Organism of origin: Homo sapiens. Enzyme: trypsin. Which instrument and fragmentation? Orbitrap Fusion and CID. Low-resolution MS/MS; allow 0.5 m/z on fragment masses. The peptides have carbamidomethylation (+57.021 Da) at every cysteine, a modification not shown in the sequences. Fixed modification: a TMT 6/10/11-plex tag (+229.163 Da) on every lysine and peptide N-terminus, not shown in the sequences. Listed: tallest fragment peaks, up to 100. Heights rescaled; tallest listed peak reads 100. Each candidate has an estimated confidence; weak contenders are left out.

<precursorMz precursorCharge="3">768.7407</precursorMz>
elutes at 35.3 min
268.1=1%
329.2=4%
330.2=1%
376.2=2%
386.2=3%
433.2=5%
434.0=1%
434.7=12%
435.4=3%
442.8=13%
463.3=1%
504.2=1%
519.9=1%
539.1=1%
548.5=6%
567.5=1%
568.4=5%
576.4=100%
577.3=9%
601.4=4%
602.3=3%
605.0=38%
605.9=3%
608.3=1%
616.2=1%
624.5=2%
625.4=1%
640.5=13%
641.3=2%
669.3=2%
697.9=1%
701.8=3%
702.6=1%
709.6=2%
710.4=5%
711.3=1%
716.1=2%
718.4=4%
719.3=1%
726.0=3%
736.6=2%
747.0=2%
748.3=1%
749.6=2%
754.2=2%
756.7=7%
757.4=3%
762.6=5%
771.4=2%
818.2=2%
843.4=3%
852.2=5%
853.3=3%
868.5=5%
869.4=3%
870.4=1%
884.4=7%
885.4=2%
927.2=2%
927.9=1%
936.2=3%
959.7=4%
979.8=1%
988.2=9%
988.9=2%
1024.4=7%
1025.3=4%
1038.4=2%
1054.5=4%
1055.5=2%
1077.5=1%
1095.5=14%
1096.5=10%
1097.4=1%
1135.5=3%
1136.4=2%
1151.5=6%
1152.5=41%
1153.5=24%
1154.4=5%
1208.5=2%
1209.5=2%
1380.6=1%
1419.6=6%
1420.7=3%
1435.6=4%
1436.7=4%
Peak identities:
y6²⁺	386.2
y2	433.2
y7²⁺	434.7
y10²⁺	576.4
y4	601.4
y11²⁺	605.0
y6	771.4
b17-H2O²⁺	843.4
y7	868.5
y7 iso1	869.4
y10	1151.5
y11	1208.5
y11 iso1	1209.5
b14	1436.7
Best match: TGPP[Oxidation]GPSGISGP[Oxidation]P[Oxidation]GPP[Oxidation]GPAGK (prob. 0.30)
Neutral mass: 2303.200 Da